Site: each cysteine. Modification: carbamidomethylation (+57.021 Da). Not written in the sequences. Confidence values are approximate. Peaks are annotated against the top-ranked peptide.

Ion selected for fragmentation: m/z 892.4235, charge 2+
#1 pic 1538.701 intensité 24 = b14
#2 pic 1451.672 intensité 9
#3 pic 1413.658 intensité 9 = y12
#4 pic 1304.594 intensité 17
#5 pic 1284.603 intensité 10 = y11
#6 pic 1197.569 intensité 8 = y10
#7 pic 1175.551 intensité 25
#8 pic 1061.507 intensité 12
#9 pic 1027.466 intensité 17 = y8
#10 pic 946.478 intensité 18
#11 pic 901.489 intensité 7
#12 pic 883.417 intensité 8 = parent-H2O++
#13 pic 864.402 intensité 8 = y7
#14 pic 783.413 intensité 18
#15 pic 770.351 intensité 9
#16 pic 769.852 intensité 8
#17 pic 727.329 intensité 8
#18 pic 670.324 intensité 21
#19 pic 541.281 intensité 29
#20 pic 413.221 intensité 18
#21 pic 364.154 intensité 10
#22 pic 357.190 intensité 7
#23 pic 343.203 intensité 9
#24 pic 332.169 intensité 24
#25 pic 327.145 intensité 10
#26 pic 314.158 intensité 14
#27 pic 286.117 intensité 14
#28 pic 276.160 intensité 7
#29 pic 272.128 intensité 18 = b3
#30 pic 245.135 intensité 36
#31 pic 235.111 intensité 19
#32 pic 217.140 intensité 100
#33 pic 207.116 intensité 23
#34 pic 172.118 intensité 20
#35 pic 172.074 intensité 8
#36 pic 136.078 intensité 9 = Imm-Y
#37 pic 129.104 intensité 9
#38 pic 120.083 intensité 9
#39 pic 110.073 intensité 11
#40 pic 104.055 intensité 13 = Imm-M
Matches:
* VDGVESGIYEM[Oxidation]VENAR, probable, 90%
Precursor error: +12.9 ppm
Explained intensity: 19%
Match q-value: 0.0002
Source protein: Septation ring formation regulator EzrA (CNY62_09255, A0A291KI27)
Protein positions: 498-513
Taxon: Brochothrix thermosphacta
Observed mass: 1782.832 Da
Order not shown by the fragments: V1-G3, G7-I8, E10-N14, A15-R16
Probable co-eluting peptide: MISFENDYLEGAHEK/2 at m/z 891.90, with b2 245.135, y2 276.160, b3 332.169, y3 413.221, y5 541.281, y6 670.324, y7 783.413, y8 946.478, y9 1061.507, y10 1175.551, y11 1304.594, y12 1451.672

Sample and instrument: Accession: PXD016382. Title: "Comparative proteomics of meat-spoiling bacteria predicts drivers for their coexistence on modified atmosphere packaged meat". Sample details: material: bacterial cells; medium: meat simulation medium; time: exponential growth phase. The digesting enzyme was trypsin. The measurements used Q Exactive HF-X as the mass spectrometer and HCD for fragmentation.